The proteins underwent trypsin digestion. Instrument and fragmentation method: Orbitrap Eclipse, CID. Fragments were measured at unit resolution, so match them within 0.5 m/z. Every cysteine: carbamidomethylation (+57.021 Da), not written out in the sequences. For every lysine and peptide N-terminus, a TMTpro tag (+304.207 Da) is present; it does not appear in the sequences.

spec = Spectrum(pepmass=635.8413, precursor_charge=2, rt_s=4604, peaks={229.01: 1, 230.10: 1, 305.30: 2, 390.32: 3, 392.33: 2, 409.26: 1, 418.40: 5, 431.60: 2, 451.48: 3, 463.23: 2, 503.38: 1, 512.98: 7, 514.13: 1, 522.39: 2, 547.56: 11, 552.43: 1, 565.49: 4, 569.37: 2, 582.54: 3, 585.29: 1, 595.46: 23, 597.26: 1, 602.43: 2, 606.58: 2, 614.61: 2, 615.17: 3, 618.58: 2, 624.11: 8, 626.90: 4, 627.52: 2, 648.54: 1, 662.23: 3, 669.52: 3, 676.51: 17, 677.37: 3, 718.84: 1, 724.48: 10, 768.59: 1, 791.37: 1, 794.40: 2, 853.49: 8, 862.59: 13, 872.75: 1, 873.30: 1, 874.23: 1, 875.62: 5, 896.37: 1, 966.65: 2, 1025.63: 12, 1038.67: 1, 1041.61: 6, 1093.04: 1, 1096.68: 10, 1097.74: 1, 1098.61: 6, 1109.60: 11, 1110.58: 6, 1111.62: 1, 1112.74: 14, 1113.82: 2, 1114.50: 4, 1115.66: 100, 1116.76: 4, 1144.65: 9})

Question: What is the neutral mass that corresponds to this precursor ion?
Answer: Neutral mass: 1269.668 Da; formula: (m/z − 1.00728) × 2.

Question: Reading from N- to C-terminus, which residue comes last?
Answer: Arginine [R].

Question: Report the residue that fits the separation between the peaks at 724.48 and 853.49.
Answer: Taking the difference yields 129.01, in agreement with glutamate (E), residue mass 129.04.

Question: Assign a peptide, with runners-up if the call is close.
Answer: LEEWYAR
Confidence: 0.99

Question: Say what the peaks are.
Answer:
390.32	a(1)
392.33	y(3)-17
418.40	b(1)
547.56	b(2)
595.46	y(4)
626.90	prec-18^2+
676.51	b(3)
677.37	b(3) isotope
724.48	y(5)
853.49	y(6)
862.59	b(4)
1025.63	b(5)
1096.68	b(6)
1097.74	b(6) isotope